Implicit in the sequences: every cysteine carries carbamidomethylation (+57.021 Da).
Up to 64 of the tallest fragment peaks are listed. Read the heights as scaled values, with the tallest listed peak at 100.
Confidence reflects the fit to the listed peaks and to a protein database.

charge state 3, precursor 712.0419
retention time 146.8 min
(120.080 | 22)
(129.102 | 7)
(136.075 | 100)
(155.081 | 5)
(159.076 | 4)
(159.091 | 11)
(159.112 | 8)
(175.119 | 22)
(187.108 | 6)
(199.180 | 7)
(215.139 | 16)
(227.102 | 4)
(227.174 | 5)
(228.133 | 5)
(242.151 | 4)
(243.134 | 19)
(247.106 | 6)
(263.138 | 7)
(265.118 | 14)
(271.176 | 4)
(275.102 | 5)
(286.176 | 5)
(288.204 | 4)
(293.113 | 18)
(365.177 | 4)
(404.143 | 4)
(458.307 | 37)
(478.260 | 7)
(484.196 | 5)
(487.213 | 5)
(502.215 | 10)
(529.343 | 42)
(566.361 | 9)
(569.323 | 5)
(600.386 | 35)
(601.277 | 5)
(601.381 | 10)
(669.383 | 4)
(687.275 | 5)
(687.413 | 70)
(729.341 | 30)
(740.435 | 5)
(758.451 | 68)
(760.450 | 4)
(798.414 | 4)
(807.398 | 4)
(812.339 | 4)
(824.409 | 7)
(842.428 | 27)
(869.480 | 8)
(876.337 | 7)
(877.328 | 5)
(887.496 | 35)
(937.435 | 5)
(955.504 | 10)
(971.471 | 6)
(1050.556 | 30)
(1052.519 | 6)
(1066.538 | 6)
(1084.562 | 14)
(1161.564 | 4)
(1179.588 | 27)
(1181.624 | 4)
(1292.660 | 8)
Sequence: LEGSDVQLLEYEASAAGLIR 0.99
Mods: none | Precursor error: +4.0 ppm | Bond coverage: 15 of 19 | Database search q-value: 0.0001 | Stretches of unproven order: L1-E2, G3-D5, G17-L18
Annotation: Imm-Y 136.08 | y7+ 687.41 | y8+ 758.45 | y5+ 529.34 | y4+ 458.31 | y6+ 600.39 | y9+ 887.50 | b7+ 729.34 | y10+ 1050.56 | y11+ 1179.59 | b8+ 842.43 | y1+ 175.12 | b2+ 243.13 | internal EY 293.11 | a2+ 215.14 | b10+ 1084.56 | internal EY-CO 265.12 | b5+ 502.22 | b9+ 955.50 | y12+ 1292.66 | y9-H2O+ 869.48 | internal LL-CO 199.18 | b8-H2O+ 824.41 | b10-H2O+ 1066.54 | b6+ 601.28 | internal LL 227.17 | b5-H2O+ 484.20 | internal EY-H2O 275.10 | y8-H2O+ 740.44 | internal VQ 228.13 | internal QL 242.15 | y2-NH3+ 271.18 | y2+ 288.20 | internal AS 159.08

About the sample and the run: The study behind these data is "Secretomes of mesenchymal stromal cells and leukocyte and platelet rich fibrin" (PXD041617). The material is from Homo sapiens. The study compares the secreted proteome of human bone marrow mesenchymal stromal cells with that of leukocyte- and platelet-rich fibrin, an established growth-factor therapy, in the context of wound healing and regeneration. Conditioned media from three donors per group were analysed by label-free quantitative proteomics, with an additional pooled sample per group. Sample details: material: L-PRF conditioned medium; extract: conditioned medium, 3 kDa ultrafiltration. Digestion: trypsin. Mass spectrometer LTQ Orbitrap Elite, fragmentation HCD.